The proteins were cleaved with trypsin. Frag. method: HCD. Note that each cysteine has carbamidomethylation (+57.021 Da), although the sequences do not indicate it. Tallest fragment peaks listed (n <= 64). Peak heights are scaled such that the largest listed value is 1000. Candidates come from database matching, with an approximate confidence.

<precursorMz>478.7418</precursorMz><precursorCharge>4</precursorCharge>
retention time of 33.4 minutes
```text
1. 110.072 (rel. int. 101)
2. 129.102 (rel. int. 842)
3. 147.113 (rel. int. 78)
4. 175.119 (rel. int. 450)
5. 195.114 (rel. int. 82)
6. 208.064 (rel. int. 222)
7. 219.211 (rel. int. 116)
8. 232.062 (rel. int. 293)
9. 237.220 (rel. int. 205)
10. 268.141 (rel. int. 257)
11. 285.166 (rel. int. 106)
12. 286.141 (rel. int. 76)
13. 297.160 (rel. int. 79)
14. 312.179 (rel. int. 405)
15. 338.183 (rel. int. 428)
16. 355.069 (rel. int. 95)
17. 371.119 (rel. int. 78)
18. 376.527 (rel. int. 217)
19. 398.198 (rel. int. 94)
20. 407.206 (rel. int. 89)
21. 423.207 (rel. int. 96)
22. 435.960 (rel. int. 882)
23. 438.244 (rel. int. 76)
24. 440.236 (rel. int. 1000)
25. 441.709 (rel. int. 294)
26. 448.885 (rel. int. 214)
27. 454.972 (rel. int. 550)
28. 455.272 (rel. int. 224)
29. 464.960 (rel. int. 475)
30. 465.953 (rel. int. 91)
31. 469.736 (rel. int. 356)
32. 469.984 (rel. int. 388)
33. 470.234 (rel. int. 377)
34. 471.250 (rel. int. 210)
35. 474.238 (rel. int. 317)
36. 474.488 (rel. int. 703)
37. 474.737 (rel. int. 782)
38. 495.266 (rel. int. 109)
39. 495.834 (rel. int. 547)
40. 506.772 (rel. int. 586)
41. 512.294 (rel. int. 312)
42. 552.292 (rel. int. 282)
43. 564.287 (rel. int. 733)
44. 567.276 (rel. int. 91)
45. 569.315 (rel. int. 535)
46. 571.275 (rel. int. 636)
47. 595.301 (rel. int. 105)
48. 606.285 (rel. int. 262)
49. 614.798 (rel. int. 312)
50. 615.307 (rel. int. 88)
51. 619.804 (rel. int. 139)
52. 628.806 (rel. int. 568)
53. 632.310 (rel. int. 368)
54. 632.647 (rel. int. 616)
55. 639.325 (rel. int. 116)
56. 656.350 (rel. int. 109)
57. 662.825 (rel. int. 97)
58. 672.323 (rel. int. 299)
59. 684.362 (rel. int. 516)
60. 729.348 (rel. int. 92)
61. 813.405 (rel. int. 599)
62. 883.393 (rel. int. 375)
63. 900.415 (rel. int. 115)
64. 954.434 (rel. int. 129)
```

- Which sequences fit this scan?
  {"QRLGGGSEDAKEIMQHR": "99%"}

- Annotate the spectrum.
  110.072 is immonium H; 175.119 is y1; 268.141 is b2-NH3; 285.166 is b2; 286.141 is y4(2+); 312.179 is y2; 338.183 is y8(3+); 376.527 is y9(3+); 398.198 is y6-H2O(2+); 407.206 is y6(2+); 423.207 is y3-NH3; 438.244 is b4-NH3; 440.236 is y3; 441.709 is b9-H2O(2+); 455.272 is b4; 471.250 is y7(2+); 474.238 is precursor-H2O(4+); 474.488 is precursor-NH3(4+); 474.737 is precursor-NH3(4+) M+1; 495.266 is b5-NH3; 506.772 is y8(2+); 512.294 is b5; 552.292 is b6-NH3; 564.287 is y9(2+); 569.315 is b6; 571.275 is y4; 595.301 is y16(3+); 606.285 is b12-NH3(2+); 614.798 is b12(2+); 619.804 is y10-H2O(2+); 628.806 is y10(2+); 639.325 is b7-NH3; 656.350 is b7; 662.825 is b13-NH3(2+); 672.323 is y11(2+); 684.362 is y5; 729.348 is y13(2+); 813.405 is y6; 883.393 is b9-NH3; 900.415 is b9; 954.434 is b10-NH3

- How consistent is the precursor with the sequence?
  Compared with the calculated m/z (478.7418), the error amounts to 0.0 ppm.

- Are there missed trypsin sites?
  2 found, after R2 and K11.

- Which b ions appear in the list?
  b2, b4, b5, b6, b7, b9 and b12.